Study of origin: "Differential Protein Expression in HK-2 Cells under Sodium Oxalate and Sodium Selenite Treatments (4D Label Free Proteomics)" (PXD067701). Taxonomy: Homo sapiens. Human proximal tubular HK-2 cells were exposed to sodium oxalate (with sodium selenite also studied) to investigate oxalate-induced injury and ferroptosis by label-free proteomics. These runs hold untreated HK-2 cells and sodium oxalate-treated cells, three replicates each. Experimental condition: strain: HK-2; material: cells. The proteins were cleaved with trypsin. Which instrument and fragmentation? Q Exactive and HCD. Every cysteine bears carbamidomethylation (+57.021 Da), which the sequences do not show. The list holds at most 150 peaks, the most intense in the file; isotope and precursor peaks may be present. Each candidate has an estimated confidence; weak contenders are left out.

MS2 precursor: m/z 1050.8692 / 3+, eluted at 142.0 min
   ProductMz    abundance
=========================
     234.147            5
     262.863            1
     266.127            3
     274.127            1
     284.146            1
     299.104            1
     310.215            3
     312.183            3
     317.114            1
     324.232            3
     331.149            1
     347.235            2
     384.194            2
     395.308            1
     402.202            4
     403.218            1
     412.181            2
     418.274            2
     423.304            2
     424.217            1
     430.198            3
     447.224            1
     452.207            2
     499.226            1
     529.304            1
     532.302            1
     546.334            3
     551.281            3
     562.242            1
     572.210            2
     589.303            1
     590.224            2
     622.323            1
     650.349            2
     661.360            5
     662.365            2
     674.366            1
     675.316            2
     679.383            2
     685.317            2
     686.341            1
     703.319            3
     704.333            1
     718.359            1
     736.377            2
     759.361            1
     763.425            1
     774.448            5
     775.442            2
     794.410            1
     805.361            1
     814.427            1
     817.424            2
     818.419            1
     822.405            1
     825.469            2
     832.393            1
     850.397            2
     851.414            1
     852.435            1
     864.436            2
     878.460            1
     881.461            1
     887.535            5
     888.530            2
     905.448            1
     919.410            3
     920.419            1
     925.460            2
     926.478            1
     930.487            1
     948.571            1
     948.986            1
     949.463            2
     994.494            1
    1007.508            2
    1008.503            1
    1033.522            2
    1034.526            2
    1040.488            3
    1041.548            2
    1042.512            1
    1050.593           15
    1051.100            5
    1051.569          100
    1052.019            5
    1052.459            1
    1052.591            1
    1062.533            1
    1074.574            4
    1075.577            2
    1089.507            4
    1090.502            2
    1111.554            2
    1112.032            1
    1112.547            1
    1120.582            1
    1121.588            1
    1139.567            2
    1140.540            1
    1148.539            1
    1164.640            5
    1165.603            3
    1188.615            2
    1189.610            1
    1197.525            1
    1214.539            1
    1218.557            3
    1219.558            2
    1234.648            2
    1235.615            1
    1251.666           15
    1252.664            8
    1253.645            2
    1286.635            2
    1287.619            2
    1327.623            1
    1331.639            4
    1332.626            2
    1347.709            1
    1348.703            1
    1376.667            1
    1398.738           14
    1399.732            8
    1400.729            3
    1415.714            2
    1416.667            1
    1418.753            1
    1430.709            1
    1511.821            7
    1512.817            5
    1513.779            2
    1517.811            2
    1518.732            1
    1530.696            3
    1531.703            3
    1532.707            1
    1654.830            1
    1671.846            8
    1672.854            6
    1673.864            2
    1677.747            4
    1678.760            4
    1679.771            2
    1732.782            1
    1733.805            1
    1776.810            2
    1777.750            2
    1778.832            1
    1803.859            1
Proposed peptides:
#1 AGHWVVLDELNLASQSVLEGLNACFDHR	0.90
PTMs: only the fixed ones | Share of listed intensity explained: 11% | Cleavages seen: 18 of 27 | Protein's organism: Homo sapiens | Order taken from the database: A1-H3, S14-Q15, G20-N22, A23-D26, H27-R28
Fragment matches: 266.127: b(3), 312.183: y(2), 452.207: b(4), 551.281: b(5), 650.349: b(6), 674.366: b(12)^2, 759.361: y(13)^2, 763.425: b(7), 805.361: y(6), 817.424: b(15)^2, 852.435: b(16)-NH3^2, 878.460: b(8), 1007.508: b(9), 1008.503: b(9) M+1, 1089.507: y(9), 1090.502: y(9) M+1, 1120.582: b(10), 1121.588: b(10) M+1, 1218.557: y(10), 1219.558: y(10) M+1, 1234.648: b(11), 1331.639: y(11), 1347.709: b(12), 1348.703: b(12) M+1, 1418.753: b(13), 1430.709: y(12), 1732.782: y(15), 1803.859: y(16)